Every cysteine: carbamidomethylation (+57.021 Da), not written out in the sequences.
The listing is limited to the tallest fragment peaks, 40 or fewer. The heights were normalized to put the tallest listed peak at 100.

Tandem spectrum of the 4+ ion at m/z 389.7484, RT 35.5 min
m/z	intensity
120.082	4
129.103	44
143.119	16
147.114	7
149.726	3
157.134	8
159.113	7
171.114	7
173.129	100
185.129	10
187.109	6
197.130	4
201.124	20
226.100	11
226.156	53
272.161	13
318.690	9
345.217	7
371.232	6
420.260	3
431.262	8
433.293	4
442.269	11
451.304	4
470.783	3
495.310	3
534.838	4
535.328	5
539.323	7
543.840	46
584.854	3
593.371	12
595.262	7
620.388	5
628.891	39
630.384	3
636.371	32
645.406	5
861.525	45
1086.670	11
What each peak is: 129.103 = y_1-H2O+, 143.119 = int. AV-CO, 147.114 = y_1+, 157.134 = int. IA-CO, 159.113 = a_2+, 171.114 = int. AV, 173.129 = int. SI-CO, 185.129 = int. IA, 187.109 = b_2+, 197.130 = int. VP, 201.124 = int. SI, 226.156 = int. PK, 272.161 = int. SIA, 318.690 = y_6++, 345.217 = y_3+, 371.232 = b_4+, 420.260 = int. PKPP, 431.262 = y_8++, 442.269 = y_4+, 451.304 = int. PKPK, 495.310 = y_9++, 534.838 = y_10-H2O++, 535.328 = y_10-NH3++, 539.323 = y_5+, 543.840 = y_10++, 584.854 = y_11-NH3++, 593.371 = y_11++, 620.388 = y_12-NH3++, 628.891 = y_12++, 636.371 = y_6+, 861.525 = y_8+, 1086.670 = y_10+
Possible sequences:
  VSIAVPKPKPPPPTK - 0.99
Calculated mass: 1554.9497 Da
Error: +9.5 ppm
Matched intensity: 93%
Backbone bonds with an ion: 11 of 14
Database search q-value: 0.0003
Protein: Titin (TTN, A0ABM5EUM0)
Position in protein: 10787-10801
Protein's organism: Pogona vitticeps
Order taken from the database: V1-S2, P8-K9, P13-T14

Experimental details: The study's record names Anolis carolinensis and Pogona vitticeps. The protease here was trypsin. Acquisition: HCD on Orbitrap Exploris 480.